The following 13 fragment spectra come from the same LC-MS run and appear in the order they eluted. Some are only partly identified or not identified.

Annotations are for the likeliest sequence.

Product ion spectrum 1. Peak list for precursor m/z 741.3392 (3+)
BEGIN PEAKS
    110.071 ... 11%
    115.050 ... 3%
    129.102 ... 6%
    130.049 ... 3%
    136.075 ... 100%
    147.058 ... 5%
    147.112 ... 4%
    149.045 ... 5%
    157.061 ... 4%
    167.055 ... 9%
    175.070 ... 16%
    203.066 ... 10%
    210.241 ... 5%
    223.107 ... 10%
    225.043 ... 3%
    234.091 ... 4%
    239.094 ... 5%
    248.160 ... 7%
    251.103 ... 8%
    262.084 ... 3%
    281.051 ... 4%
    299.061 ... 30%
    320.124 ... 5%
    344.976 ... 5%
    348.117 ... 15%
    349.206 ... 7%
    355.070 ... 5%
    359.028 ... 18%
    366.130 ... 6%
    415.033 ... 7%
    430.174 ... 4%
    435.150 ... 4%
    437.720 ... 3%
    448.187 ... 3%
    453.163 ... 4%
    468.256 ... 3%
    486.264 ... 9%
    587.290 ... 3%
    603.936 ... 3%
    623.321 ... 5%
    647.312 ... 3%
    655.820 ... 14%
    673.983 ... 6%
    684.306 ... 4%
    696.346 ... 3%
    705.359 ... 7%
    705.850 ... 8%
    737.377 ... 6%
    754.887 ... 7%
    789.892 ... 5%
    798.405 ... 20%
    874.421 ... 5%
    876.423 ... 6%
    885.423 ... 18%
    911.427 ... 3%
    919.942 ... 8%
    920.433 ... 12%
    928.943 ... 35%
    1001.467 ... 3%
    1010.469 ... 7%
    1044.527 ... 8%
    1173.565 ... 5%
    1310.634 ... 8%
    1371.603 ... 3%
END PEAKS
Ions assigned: 147.112 y1+ +K, 248.160 y2+ +T, 349.206 y3+ +T, 486.264 y4+ +H, 623.321 y5+ +H, 737.377 y6+ +N, 874.421 y7+ +H, 437.720 y7++, 1044.527 y9+ +GL, 1173.565 y10+ +E, 587.290 y10++, 1310.634 y11+ +H, 655.820 y11++, 705.359 y12++ +V, 754.887 y13++ +V, 798.405 y14++ +S, 885.423 y15++ +C[+71.0371], 928.943 y16++ +S, 1010.469 y17++ +Y, 673.983 y17+++, 203.066 b2+ +N[+0.9840]S, 366.130 b3+ +Y, 453.163 b4+ +S, 129.102 y1-H2O+, 468.256 y4-H2O+, 647.312 y11-NH3++, 696.346 y12-H2O++, 789.892 y14-NH3++, 876.423 y15-H2O++, 919.942 y16-H2O++, 920.433 y16-NH3++, 1001.467 y17-H2O++, 348.117 b3-H2O+, 435.150 b4-H2O+, 175.070 a2+, 223.107 SY-CO internal, 234.091 SC[+71.0371]-CO internal, 251.103 SY internal, 262.084 SC[+71.0371] internal, 448.187 SC[+71.0371]SV internal, 110.071 H immonium, 136.075 Y immonium
Putative IDs: {"N[+0.9840]SYSC[+71.0371]SVVHEGLHNHHTTK": "good, 90%"}

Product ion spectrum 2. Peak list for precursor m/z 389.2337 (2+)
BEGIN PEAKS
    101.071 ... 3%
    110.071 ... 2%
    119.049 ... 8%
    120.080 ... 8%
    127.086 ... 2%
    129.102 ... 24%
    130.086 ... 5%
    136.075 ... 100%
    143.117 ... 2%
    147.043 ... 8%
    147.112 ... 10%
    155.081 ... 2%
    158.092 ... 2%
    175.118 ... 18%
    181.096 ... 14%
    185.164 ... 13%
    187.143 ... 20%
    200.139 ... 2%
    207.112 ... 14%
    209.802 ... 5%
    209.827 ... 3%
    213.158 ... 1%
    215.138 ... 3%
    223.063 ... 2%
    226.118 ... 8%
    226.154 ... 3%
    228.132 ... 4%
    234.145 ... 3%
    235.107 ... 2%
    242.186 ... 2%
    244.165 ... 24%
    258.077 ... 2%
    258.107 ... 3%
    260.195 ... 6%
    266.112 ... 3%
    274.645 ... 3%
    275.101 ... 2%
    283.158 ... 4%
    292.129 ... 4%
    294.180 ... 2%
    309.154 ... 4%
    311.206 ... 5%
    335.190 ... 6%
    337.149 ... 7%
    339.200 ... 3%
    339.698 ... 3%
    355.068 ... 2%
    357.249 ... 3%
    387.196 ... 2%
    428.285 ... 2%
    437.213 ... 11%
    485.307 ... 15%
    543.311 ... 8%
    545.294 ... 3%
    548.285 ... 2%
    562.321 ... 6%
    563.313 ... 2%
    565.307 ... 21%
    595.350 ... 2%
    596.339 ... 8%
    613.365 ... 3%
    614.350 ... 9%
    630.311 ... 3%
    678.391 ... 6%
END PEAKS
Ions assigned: 147.112 y1+ +K, 234.145 y2+ +S, 335.190 y3+ +T, 562.321 y5+ +NI, 215.138 b2+ +TL, 543.311 b5+ +NIT, 129.102 y1-H2O+, 130.086 y1-NH3+, 545.294 y5-NH3+, 187.143 a2+
Putative IDs: {"TLNITSK selected as M+1": "tentative, 45%"}

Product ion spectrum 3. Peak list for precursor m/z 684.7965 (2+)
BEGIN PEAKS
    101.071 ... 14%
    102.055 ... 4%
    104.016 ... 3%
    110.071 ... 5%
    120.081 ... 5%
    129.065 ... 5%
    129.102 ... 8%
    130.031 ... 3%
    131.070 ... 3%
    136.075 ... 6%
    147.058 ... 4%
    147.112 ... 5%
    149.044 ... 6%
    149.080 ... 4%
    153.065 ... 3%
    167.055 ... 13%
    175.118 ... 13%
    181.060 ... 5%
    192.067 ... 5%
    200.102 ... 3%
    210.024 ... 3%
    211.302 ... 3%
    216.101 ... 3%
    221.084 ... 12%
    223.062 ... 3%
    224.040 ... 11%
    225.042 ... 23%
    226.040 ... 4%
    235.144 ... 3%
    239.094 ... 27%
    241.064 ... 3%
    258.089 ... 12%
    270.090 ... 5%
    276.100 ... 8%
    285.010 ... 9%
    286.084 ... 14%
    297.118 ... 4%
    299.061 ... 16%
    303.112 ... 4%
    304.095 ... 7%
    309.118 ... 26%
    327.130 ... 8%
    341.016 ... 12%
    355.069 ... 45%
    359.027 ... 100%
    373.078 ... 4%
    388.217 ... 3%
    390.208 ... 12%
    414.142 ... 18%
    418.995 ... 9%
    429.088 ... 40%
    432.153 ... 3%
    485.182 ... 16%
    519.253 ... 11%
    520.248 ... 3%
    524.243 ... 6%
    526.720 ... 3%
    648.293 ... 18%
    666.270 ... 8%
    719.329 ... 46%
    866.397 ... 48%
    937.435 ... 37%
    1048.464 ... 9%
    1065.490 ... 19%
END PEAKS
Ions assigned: 175.118 y1+ +R, 390.208 y4+ +SGA, 519.253 y5+ +E, 648.293 y6+ +E, 719.329 y7+ +A, 866.397 y8+ +F, 937.435 y9+ +A, 1065.490 y10+ +Q, 304.095 b2+ +Q[+0.9840]C[+71.0371], 432.153 b3+ +Q, 1048.464 y10-NH3+, 524.243 y10-H2O++, 286.084 b2-H2O+, 414.142 b3-H2O+, 485.182 b4-H2O+, 102.055 a1+, 276.100 a2+, 101.071 Q immonium, 120.081 F immonium
Putative IDs: {"Q[+0.9840]C[+71.0371]QAFAEESGAR": "good, 90%"}

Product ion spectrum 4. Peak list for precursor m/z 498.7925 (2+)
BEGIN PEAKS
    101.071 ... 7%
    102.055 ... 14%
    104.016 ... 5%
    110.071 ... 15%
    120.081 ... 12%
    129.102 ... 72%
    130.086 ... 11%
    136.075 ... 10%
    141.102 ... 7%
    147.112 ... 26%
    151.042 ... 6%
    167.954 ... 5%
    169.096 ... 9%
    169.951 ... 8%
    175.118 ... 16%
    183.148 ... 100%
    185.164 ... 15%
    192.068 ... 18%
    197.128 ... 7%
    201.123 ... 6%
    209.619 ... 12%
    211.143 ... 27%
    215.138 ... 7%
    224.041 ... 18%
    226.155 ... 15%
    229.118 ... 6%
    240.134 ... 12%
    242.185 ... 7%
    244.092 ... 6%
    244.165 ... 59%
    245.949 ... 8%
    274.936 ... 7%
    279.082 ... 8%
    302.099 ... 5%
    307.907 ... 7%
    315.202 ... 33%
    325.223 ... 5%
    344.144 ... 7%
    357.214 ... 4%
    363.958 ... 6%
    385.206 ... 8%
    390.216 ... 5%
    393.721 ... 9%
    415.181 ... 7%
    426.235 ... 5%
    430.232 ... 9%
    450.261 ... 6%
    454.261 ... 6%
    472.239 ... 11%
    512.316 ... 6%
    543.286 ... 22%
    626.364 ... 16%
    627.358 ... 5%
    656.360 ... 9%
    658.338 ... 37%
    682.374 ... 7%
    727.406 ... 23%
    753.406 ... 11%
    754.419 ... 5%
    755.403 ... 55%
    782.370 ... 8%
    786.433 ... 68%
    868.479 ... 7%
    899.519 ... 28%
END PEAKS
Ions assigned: 147.112 y1+ +K, 244.165 y2+ +P, 315.202 y3+ +A, 430.232 y4+ +D, 658.338 y6+ +DL, 786.433 y7+ +K, 393.721 y7++, 899.519 y8+ +L, 450.261 y8++, 211.143 b2+ +PL, 454.261 b4+ +KD, 682.374 b6+ +LD, 753.406 b7+ +A, 129.102 y1-H2O+, 130.086 y1-NH3+, 226.155 y2-H2O+, 385.206 y7-NH3++, 183.148 a2+, 141.102 AP-CO internal, 169.096 AP internal, 201.123 DL-CO internal, 229.118 DL internal, 242.185 LK internal, 344.144 DLD internal, 357.214 LKD internal, 415.181 DLDA internal, 472.239 KDLD internal
Putative IDs: {"PLKDLDAPK": "good, 90%"}
Matched intensity: 60%
Order not shown by the fragments: none

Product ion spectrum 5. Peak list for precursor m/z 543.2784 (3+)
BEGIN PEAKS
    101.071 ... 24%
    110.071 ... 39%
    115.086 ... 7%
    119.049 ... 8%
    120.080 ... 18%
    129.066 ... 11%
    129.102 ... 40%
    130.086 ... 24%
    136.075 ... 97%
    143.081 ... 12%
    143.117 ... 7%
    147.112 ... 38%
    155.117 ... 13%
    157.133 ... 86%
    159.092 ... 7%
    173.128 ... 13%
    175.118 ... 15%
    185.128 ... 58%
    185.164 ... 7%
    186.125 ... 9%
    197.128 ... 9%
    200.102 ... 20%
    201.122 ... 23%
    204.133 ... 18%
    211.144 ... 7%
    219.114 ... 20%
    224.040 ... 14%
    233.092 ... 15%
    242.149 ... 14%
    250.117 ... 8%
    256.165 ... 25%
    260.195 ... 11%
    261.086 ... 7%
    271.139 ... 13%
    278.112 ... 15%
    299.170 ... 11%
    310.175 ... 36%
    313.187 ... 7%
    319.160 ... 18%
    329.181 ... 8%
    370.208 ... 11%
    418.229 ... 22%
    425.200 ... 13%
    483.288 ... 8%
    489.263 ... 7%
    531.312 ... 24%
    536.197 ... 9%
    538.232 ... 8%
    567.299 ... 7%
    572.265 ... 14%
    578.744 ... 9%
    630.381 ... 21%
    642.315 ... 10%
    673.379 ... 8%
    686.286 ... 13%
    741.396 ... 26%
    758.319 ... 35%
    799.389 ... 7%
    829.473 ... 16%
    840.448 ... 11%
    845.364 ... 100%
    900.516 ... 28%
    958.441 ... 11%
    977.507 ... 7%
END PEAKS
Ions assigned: 147.112 y1+ +K, 642.315 y6+, 741.396 y7+ +V, 840.448 y8+ +V, 977.507 y9+ +H, 489.263 y9++, 278.112 b2+ +YN, 129.102 y1-H2O+, 130.086 y1-NH3+, 261.086 b2-NH3+, 250.117 a2+, 110.071 H immonium, 136.075 Y immonium, 159.092 W immonium
Putative IDs: {"YNVSWHVVSVDGHK selected as M+1": "fair, 75%", "AGLLQNNLEEGNDLK": "speculative, 10%"}
Another sequence also explains some of the peaks.

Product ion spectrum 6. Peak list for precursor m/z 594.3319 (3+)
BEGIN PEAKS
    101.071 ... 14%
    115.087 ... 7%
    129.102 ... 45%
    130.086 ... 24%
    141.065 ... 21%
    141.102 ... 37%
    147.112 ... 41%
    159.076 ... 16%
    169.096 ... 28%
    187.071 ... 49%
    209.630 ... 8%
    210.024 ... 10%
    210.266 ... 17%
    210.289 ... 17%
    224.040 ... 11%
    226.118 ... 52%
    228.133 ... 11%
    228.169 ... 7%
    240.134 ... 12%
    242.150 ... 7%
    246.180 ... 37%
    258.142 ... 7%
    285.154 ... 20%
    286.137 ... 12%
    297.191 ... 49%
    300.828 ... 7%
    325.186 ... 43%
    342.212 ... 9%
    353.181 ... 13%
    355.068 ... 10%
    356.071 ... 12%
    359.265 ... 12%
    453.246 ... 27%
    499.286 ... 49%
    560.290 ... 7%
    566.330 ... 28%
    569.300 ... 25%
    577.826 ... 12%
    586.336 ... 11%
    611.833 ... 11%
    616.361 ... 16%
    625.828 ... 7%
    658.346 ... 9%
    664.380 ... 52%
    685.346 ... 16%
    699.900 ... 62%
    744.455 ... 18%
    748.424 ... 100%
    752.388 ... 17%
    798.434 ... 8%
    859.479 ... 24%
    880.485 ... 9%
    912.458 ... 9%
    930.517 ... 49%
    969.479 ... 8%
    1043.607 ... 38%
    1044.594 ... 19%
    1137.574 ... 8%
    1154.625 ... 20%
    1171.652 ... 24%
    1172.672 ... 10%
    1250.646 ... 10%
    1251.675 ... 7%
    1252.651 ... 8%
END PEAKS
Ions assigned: 147.112 y1+ +K, 246.180 y2+ +V, 359.265 y3+ +I, 616.361 y5+ +QE, 744.455 y6+ +K, 859.479 y7+ +D, 930.517 y8+ +A, 1043.607 y9+ +L, 1171.652 y10+ +Q, 586.336 y10++, 664.380 y12++ +GV, 699.900 y13++ +A, 748.424 y14++ +P, 499.286 y14+++, 187.071 b2+ +AD, 286.137 b3+ +V, 129.102 y1-H2O+, 130.086 y1-NH3+, 228.169 y2-H2O+, 1154.625 y10-NH3+, 577.826 y10-NH3++, 159.076 a2+, 258.142 a3+, 141.102 PA-CO internal, 169.096 PA internal, 226.118 PAG internal, 228.133 VQ internal, 242.150 QL internal, 285.154 GVQ internal, 325.186 VPAG internal, 453.246 PAGVQ internal, 566.330 PAGVQL internal, 101.071 Q immonium
Putative IDs: {"ADVPAGVQLADKQEIVK": "firm, 99%"}
Matched intensity: 72%
Order not shown by the fragments: A1-D2, G6-V7, Q13-E14

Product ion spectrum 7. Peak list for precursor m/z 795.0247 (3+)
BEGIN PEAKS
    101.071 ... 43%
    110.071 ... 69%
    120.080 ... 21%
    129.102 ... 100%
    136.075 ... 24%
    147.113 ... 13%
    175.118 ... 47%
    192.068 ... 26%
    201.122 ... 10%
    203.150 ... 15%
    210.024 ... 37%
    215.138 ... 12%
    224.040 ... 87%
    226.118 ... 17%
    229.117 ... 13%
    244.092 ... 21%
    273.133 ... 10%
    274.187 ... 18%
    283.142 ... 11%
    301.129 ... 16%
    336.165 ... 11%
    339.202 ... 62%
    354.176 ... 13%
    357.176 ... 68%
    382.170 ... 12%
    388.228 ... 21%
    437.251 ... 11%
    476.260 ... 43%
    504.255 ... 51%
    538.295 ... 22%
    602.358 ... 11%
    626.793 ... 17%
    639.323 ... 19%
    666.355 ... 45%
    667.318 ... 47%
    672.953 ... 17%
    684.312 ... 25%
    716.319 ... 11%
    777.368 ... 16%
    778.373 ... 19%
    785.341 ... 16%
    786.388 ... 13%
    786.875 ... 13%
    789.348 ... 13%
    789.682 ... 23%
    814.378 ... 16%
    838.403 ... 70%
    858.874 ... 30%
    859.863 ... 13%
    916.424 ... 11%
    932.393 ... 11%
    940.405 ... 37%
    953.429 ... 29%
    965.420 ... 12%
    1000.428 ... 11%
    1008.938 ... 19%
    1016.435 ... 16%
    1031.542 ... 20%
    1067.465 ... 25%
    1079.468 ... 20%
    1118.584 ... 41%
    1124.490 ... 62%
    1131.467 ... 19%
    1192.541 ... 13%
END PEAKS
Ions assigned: 175.118 y1+ +R, 274.187 y2+ +V, 437.251 y3+ +Y, 538.295 y4+ +T, 666.355 y5+ +Q, 838.403 y7+ +GD, 953.429 y8+ +D, 1067.465 y9+ +N, 1124.490 y10+ +G, 626.793 y11++ +K, 684.312 y12++ +D, 785.341 y14++ +SD, 858.874 y15++ +F, 940.405 y16++ +Y, 1008.938 y17++ +H, 504.255 b5+, 667.318 b6+ +Y, 814.378 b7+ +F, 1016.435 b9+ +SD, 1131.467 b10+ +D, 1000.428 y17-NH3++, 226.118 a3+, 476.260 a5+, 639.323 a6+, 786.388 a7+, 789.348 precursor-NH3+++, 244.092 DQ internal, 273.133 HY-CO internal, 301.129 HY internal, 101.071 Q immonium, 110.071 H immonium, 120.080 F immonium, 136.075 Y immonium, 789.682 precursor-NH3+++ 13C
Putative IDs: {"VD[Dehydrated]GLHYFSDDKGNDGDQTYVR": "good, 85%"}
Matched intensity: 57%
Order not shown by the fragments: V1-L4, S8-D9, G15-D16

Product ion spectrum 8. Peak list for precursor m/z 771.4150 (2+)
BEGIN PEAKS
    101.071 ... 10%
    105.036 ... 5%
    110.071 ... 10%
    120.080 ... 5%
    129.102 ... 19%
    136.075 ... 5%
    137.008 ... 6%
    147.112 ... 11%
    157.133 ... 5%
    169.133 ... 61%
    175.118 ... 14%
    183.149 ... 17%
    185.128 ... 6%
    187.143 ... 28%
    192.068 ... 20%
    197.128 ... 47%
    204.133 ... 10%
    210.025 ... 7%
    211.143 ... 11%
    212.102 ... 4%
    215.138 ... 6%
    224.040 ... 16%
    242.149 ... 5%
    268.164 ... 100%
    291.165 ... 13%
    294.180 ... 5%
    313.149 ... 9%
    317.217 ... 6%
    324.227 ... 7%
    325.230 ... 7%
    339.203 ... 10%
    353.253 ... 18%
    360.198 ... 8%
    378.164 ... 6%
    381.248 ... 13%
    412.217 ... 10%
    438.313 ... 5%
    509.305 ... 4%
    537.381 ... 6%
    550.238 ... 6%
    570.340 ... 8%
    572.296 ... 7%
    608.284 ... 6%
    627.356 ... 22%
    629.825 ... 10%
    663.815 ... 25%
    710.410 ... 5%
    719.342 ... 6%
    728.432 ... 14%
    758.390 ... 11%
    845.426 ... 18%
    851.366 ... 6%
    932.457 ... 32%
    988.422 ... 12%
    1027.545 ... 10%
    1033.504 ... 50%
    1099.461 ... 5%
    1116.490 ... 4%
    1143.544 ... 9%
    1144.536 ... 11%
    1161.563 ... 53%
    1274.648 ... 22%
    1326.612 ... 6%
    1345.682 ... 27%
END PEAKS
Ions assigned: 175.118 y1+ +R, 360.198 y4+ +GGA, 627.356 y7+ +GPI, 758.390 y8+ +M, 845.426 y9+ +S, 932.457 y10+ +S, 1033.504 y11+ +T, 1161.563 y12+ +Q, 1274.648 y13+ +I, 1345.682 y14+ +A, 197.128 b2+ +PV, 268.164 b3+ +A, 381.248 b4+ +I, 509.305 b5+ +Q, 1143.544 y12-H2O+, 1144.536 y12-NH3+, 169.133 a2+, 353.253 a4+, 157.133 AI-CO internal, 183.149 PI-CO internal, 185.128 AI internal, 211.143 PI internal, 242.149 IQ internal, 101.071 Q immonium
Putative IDs: {"PVAIQTSSMGPIGGAR": "good, 90%"}
Matched intensity: 61%
Order not shown by the fragments: P1-V2, G10-I12, G13-A15

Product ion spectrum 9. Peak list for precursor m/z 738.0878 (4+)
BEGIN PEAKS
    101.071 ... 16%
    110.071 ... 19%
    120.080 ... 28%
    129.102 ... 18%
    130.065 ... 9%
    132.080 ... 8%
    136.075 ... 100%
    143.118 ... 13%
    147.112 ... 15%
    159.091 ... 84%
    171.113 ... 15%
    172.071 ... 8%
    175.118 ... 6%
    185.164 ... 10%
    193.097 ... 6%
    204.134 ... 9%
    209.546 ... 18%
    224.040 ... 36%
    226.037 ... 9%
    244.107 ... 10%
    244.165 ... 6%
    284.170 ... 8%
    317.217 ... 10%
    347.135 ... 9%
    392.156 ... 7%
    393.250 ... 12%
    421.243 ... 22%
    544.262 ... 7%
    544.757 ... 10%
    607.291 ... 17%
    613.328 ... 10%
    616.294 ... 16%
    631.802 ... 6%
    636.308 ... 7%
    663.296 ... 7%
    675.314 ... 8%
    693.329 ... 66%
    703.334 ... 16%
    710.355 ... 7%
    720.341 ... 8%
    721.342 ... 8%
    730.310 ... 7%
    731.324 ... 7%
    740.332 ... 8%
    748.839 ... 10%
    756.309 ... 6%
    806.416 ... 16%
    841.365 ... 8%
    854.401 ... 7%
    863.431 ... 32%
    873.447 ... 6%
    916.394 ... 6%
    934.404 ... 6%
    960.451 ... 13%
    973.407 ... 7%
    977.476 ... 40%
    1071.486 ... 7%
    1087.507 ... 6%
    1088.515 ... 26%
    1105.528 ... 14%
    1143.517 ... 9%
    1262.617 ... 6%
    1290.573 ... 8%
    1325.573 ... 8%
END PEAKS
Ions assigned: 147.112 y1+ +K, 284.170 y2+ +H, 636.308 y6+, 693.329 y7+ +G, 806.416 y8+ +I, 863.431 y9+ +G, 977.476 y10+ +N, 1105.528 y11+ +Q, 720.341 y14++ +NGY, 748.839 y15++ +G, 171.113 b2+ +LG, 1143.517 b10+, 1290.573 b11+ +F, 841.365 b15++, 129.102 y1-H2O+, 675.314 y7-H2O+, 960.451 y10-NH3+, 1087.507 y11-H2O+, 1088.515 y11-NH3+, 544.262 y11-H2O++, 544.757 y11-NH3++, 740.332 y15-NH3++, 854.401 b7-H2O+, 143.118 a2+, 172.071 GN internal, 244.107 GW internal, 392.156 YGNG internal, 101.071 Q immonium, 110.071 H immonium, 120.080 F immonium, 136.075 Y immonium, 159.091 W immonium
Putative IDs: {"LGWSQYHDVGFYGNGYQNGIGN[Ammonia-loss]GPTHK": "fair, 70%"}

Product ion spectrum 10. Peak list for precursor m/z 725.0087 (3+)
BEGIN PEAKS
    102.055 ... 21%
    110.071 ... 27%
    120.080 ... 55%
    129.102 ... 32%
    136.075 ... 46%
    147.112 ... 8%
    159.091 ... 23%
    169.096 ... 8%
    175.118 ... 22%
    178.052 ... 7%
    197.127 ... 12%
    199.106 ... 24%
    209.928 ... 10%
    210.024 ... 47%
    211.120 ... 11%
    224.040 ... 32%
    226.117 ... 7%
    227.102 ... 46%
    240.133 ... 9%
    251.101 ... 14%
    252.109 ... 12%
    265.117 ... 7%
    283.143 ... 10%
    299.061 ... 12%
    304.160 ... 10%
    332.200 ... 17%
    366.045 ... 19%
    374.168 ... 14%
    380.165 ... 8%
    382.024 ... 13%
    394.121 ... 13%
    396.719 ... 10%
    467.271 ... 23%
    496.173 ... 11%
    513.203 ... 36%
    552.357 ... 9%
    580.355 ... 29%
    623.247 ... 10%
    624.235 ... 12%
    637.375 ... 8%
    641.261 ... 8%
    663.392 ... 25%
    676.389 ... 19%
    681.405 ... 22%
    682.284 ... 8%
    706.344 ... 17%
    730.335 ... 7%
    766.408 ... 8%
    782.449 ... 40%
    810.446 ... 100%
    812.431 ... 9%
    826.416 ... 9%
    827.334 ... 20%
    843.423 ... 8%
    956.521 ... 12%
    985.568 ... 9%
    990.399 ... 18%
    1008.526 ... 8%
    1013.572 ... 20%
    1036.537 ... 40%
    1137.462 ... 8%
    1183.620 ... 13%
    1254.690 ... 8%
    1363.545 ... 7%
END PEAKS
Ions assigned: 513.203 y4+, 641.261 y5+ +Q, 827.334 y6+ +W, 990.399 y7+ +Y, 1137.462 y8+ +F, 1363.545 y10+ +PE, 682.284 y10++, 467.271 b5+, 580.355 b6+ +L, 681.405 b7+ +T, 810.446 b8+ +E, 1036.537 b10+ +PE, 1183.620 b11+ +F, 496.173 y4-NH3+, 623.247 y5-H2O+, 624.235 y5-NH3+, 211.120 b2-NH3+, 663.392 b7-H2O+, 332.200 b7-H2O++, 396.719 b8-H2O++, 552.357 a6+, 782.449 a8+, 169.096 PA internal, 199.106 EP-CO internal, 227.102 EP internal, 240.133 PAA internal, 252.109 HN internal, 374.168 PEF internal, 380.165 QHN internal, 102.055 E immonium, 110.071 H immonium, 120.080 F immonium, 136.075 Y immonium, 159.091 W immonium
Putative IDs: {"ARPAALTEPEFYWQHNQD": "firm, 99%"}
Matched intensity: 65%
Order not shown by the fragments: A1-A5, P9-E10, H15-D18

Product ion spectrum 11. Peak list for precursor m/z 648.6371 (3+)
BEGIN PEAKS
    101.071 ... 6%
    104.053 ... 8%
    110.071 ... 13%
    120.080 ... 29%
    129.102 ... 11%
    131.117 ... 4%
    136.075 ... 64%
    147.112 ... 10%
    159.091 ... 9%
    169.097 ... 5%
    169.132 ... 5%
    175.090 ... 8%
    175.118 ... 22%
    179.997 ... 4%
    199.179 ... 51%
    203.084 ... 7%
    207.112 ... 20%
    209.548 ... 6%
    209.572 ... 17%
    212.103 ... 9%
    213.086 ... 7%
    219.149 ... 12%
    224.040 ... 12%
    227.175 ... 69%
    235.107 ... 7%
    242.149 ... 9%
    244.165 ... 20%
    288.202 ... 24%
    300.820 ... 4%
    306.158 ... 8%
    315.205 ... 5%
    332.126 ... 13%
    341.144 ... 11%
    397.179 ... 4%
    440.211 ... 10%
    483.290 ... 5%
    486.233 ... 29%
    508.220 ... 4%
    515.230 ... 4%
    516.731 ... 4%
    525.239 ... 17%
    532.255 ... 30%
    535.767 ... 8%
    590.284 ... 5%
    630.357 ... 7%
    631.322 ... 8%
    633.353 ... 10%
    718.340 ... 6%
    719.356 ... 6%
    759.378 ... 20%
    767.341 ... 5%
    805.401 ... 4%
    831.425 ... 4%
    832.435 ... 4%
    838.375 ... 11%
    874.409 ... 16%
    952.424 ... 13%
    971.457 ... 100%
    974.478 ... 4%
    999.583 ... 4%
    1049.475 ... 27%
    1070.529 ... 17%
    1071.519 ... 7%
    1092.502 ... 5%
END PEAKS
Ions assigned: 147.112 y1+ +K, 244.165 y2+ +P, 315.205 y3+ +A, 483.290 y5+ +PA, 242.149 y5++, 235.107 b2+ +YA, 129.102 y1-H2O+, 207.112 a2+, 110.071 H immonium, 120.080 F immonium, 136.075 Y immonium
Putative IDs: {"YATDFSHFDYVNPAAPK selected as M+1": "fair, 80%"}

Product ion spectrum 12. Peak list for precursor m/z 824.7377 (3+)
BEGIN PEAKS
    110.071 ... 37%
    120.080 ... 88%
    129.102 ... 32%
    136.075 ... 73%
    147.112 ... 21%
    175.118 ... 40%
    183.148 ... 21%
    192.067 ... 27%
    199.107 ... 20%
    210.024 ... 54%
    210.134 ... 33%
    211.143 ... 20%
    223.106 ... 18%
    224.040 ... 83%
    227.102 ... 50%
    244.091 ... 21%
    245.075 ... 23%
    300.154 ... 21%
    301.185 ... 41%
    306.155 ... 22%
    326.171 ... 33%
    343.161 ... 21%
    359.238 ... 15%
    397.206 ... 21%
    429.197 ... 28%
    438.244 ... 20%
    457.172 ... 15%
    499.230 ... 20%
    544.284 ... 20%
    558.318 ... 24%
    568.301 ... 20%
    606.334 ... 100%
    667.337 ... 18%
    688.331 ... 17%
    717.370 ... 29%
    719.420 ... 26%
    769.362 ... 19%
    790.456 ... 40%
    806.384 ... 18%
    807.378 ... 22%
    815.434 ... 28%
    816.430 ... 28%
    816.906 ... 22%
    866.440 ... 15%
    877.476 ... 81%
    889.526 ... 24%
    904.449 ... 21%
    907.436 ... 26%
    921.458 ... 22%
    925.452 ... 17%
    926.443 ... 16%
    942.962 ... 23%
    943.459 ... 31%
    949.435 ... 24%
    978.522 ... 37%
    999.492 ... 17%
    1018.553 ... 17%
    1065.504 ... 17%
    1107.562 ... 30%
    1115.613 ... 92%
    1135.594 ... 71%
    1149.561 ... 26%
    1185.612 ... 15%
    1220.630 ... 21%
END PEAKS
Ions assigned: 175.118 y1+ +R, 359.238 y3+ +LA, 926.443 y7+, 907.436 y16++, 942.962 y17++ +A, 999.492 y18++ +L, 244.091 b2+ +QD, 343.161 b3+ +V, 457.172 b4-NH3+, 110.071 H immonium, 943.459 y17++ 13C
Putative IDs: {"QDVMLAGVIAGHTHDEHWDLAR selected as M+1": "fair, 80%"}

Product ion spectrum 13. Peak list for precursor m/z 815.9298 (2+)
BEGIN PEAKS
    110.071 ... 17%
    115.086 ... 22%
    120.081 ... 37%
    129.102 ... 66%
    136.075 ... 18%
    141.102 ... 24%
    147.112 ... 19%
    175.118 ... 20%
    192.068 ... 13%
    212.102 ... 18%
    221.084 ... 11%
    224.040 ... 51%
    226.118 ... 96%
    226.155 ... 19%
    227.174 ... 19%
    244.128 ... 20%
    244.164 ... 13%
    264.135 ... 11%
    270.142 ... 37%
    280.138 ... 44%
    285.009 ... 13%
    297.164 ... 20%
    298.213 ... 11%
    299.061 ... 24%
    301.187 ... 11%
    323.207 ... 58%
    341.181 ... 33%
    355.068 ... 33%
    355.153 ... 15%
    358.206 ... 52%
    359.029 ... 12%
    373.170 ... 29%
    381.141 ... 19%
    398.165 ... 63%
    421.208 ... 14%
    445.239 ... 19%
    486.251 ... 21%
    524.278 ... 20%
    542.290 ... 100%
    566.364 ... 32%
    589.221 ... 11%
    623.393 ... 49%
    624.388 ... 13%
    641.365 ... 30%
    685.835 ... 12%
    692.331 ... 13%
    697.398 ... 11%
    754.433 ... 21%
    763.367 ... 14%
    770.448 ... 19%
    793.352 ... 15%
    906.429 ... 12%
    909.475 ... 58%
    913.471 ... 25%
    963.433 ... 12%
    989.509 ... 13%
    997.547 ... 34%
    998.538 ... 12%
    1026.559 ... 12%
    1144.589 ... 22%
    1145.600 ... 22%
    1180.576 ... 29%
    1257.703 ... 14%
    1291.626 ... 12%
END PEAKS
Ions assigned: 147.112 y1+ +K, 358.206 y3+ +PN, 445.239 y4+ +S, 542.290 y5+ +P, 641.365 y6+ +V, 754.433 y7+ +I, 997.547 y9+ +GW, 1257.703 y11+ +LF, 244.128 b2+ +DK, 373.170 b3+ +E, 486.251 b4+ +L, 989.509 b8+, 129.102 y1-H2O+, 341.181 y3-NH3+, 524.278 y5-H2O+, 226.118 b2-H2O+, 120.081 F immonium
Putative IDs: {"DKELFGWIVPSPNK selected as M+1": "good, 90%"}
Matched intensity: 38%
Order not shown by the fragments: D1-K2, G6-W7, P12-N13

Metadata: For digestion, trypsin was used. Recorded on Q Exactive HF.